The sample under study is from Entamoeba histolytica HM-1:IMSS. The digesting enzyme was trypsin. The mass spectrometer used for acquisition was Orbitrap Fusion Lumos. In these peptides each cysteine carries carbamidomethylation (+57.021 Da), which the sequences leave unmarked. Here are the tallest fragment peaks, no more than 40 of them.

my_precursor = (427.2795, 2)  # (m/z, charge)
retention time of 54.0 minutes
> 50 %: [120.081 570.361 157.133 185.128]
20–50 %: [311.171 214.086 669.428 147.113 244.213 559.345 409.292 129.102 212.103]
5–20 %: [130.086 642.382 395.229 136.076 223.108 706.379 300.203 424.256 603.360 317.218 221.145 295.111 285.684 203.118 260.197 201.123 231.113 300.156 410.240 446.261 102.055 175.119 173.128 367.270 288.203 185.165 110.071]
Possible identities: {"ALVPNVIK": "secure, 99%"}
Mods: none; Precursor mass error: +1.4 ppm; Matched intensity: 48%; Bond coverage: 4 of 7; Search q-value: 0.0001; From protein: Acyl-coA synthetase, putative (EHI_131880, C4M5D7); Location: 130-137; Organism: Entamoeba histolytica
Ions assigned:
129.10	y1-H2O
130.09	y1-NH3
147.11	y1
157.13	a2
185.13	b2
260.20	y2
285.68	y5 2+
311.17	int. VPN
410.24	int. VPNV
424.26	int. LVPN
570.36	y5
669.43	y6
Apparently also in the isolation window: FM(+15.99)LEGIK (2+), giving b2 295.11, y3 317.22, y4 446.26, y5 559.35, y6 706.38